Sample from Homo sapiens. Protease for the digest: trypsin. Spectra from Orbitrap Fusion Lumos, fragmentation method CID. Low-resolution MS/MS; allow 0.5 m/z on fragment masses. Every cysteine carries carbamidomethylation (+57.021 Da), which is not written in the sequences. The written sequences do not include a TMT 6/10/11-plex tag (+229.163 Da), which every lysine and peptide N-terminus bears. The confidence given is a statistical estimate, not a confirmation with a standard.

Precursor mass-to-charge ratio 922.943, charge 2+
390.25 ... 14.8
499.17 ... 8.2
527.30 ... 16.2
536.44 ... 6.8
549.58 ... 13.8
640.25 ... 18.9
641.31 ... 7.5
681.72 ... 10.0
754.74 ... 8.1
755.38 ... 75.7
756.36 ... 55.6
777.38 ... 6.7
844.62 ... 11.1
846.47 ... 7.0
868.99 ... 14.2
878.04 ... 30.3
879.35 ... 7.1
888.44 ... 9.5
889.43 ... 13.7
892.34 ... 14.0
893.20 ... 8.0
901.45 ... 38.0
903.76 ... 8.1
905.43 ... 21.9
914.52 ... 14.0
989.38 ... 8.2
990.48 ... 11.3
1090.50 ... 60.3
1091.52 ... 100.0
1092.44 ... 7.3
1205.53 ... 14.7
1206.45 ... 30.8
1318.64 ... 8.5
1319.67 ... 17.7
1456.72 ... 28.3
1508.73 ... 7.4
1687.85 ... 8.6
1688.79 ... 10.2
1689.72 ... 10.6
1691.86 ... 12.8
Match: CHLDTTGTYTQYR (confident, 99%)
Modifications: only the fixed ones
Formula: C76[13C]4H122N21[15N]O26S
Matched intensity: 31%
Bond coverage: 6 of 12
Organism: Homo sapiens
Order not shown by the fragments: G7-R13
Peak assignments:
ion	m/z
b1+	390.25
a2+	499.17
b2+	527.30
b3+	640.25
b3+ isotope	641.31
b4+	755.38
y7+	888.44
y8+	989.38
y9+	1090.50
y10+	1205.53
y11+	1318.64